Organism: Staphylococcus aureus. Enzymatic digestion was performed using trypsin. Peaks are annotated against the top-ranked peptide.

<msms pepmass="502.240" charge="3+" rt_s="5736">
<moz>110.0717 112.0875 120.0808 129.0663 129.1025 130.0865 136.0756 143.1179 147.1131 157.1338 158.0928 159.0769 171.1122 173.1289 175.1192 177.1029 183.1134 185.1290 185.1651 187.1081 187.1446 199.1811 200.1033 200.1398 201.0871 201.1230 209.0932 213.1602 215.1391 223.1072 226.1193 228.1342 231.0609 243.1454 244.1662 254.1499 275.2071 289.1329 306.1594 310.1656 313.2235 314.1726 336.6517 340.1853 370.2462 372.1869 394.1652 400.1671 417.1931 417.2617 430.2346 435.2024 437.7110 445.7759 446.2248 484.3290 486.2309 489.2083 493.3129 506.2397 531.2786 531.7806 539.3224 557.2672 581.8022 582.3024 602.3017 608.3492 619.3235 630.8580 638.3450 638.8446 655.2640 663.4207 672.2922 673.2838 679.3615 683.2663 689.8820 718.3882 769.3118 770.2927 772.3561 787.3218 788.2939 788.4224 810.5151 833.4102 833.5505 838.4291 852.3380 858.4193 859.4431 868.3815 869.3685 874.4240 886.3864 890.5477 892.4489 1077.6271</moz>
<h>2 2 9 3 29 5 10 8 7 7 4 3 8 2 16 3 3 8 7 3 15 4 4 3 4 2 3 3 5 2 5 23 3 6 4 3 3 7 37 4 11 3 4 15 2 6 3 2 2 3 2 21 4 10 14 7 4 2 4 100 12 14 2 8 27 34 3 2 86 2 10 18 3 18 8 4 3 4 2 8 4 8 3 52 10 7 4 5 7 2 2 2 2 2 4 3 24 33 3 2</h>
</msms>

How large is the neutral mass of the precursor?
1503.698 Da, from (m/z − 1.00728) × 3.

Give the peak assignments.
[(506.2397, "y(4)"), (619.3235, "y(5)"), (787.3218, "b(7)"), (306.1594, "y(2)"), (886.3864, "b(8)"), (435.2024, "y(3)"), (175.1192, "y(1)"), (718.3882, "y(6)"), (185.1290, "internal-IA"), (770.2927, "b(7)-NH3"), (557.2672, "b(5)"), (672.2922, "b(6)"), (157.1338, "internal-IA-CO"), (185.1651, "internal-VI-CO"), (289.1329, "y(2)-NH3"), (243.1454, "b(2)"), (372.1869, "b(3)"), (226.1193, "b(2)-NH3"), (869.3685, "b(8)-NH3"), (486.2309, "b(4)"), (158.0928, "y(1)-NH3"), (336.6517, "b(6)²⁺"), (769.3118, "b(7)-H2O"), (201.0871, "internal-AE"), (310.1656, "y(5)²⁺"), (231.0609, "internal-DD"), (213.1602, "internal-VI"), (394.1652, "b(7)²⁺"), (655.2640, "b(6)-NH3"), (314.1726, "internal-IAE"), (602.3017, "y(5)-NH3"), (868.3815, "b(8)-H2O"), (417.1931, "y(3)-H2O"), (112.0875, "immonium R-NH3"), (489.2083, "y(4)-NH3")]

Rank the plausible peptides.
NKENADDVIAEMR [confident]

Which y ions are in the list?
y1, y2, y3, y4, y5 and y6.